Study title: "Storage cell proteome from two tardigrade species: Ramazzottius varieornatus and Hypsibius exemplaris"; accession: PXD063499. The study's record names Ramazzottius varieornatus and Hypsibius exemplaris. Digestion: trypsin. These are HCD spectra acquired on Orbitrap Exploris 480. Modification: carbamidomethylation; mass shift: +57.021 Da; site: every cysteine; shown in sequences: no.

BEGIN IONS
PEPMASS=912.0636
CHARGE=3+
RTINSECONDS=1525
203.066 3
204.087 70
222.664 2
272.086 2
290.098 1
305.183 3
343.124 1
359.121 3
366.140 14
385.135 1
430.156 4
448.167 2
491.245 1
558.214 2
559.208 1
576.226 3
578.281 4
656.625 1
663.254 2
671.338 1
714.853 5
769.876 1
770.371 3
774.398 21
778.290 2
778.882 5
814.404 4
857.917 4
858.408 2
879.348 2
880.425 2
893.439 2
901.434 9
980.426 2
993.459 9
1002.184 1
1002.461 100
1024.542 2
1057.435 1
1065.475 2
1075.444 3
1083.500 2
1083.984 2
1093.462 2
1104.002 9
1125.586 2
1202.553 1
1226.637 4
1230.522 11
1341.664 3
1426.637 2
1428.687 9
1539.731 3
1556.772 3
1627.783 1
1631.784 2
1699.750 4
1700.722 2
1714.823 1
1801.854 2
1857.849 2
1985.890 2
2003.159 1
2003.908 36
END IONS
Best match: SDSSAQSDTTIHPVSADASK with O-linked sugar of composition HexNAc2Hex2 (+730.264 Da) (unlocalised)
Confidence in the match: 90%
Peak identities: b2 at 203.066; ox HexNAc at 204.087; b3-H2O at 272.086; b3 at 290.098; y3 at 305.183; b4-H2O at 359.121; ox HexHexNAc at 366.140; b5-H2O at 430.156; b5 at 448.167; y5 at 491.245; b6-H2O at 558.214; b6-NH3 at 559.208; b6 at 576.226; y6 at 578.281; b7 at 663.254; y13 2+ at 671.338; y14 2+ at 714.853; y15-H2O 2+ at 769.876; y15-NH3 2+ at 770.371; y8 at 774.398; b8 at 778.290; y15 2+ at 778.882; y16 2+ at 814.404; y17 2+ at 857.917; y9-H2O at 893.439; y18 2+ at 901.434; Y0 2+ at 1002.461; y10 at 1024.542; a11 at 1065.475; b11-H2O at 1075.444; b11 at 1093.462; Y1 2+ at 1104.002; y11 at 1125.586; y12 at 1226.637; b12 at 1230.522; y13 at 1341.664; b14 at 1426.637; y14 at 1428.687; y15-NH3 at 1539.731; y15 at 1556.772; y16 at 1627.783; b17 at 1699.750; y17 at 1714.823; y18 at 1801.854; Y0 at 2003.908